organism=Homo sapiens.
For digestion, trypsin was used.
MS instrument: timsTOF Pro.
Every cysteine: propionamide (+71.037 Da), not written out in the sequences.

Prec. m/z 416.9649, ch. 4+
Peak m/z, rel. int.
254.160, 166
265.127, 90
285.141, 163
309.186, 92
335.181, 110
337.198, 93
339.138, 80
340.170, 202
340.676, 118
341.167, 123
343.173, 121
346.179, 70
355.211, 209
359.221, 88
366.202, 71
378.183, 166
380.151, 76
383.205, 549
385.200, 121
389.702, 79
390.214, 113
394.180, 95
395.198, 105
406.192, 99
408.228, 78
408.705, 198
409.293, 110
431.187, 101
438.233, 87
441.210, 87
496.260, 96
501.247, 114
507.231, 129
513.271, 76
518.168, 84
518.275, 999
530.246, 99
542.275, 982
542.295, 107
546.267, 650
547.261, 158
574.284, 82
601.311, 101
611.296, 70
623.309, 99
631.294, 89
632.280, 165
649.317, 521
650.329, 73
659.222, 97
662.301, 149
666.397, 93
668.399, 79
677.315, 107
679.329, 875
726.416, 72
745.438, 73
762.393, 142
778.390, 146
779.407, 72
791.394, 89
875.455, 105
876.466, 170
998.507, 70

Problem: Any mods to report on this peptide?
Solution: None.

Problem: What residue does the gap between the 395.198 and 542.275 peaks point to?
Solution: Observed difference: 147.077. Matching residue: phenylalanine (F). Residue mass: 147.068.

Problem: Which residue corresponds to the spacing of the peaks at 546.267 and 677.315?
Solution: The gap amounts to 131.048; the matching residue is methionine (M) at residue mass 131.040.

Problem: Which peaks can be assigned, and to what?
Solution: 254.16 [b2]; 265.13 [b4-NH3^2]; 340.17 [y5^2]; 355.21 [a3]; 378.18 [y3-NH3]; 383.21 [b3]; 389.70 [y6^2]; 395.20 [y3]; 438.23 [y7^2]; 518.28 [a4]; 542.28 [y4]; 546.27 [b4]; 649.32 [a5]; 662.30 [y5-NH3]; 677.32 [b5]; 679.33 [y5]; 778.39 [y6]; 875.46 [y7]

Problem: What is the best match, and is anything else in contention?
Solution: RPEYMLPVHFYGR, probability 99%